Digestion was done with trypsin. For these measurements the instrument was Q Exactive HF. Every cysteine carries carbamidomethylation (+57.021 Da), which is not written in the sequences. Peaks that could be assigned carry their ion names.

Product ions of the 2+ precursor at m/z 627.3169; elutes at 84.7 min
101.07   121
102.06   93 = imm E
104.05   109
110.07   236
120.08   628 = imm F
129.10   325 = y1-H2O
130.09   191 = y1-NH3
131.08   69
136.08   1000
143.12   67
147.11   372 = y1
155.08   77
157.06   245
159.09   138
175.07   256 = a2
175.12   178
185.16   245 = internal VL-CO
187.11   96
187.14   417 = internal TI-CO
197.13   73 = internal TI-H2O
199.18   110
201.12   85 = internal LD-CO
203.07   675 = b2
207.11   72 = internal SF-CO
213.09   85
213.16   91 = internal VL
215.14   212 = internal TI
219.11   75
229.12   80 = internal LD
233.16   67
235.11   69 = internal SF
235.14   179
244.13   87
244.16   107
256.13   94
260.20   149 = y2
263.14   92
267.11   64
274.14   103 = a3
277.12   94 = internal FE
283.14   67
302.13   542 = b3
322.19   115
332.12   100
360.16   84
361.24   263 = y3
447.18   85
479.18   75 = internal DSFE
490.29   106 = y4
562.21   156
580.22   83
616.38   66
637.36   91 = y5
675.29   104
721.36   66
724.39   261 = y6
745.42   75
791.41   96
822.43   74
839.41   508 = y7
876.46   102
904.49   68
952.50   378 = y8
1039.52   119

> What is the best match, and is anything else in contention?
SDVLDSFETIK
Confidence: high

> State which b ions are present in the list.
b2 and b3.

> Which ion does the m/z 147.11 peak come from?
What appears at m/z 147.11 is y1, namely the last residue (K), charge 1+.

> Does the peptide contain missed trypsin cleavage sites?
None were missed.

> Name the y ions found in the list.
y1, y2, y3, y4, y5, y6, y7 and y8.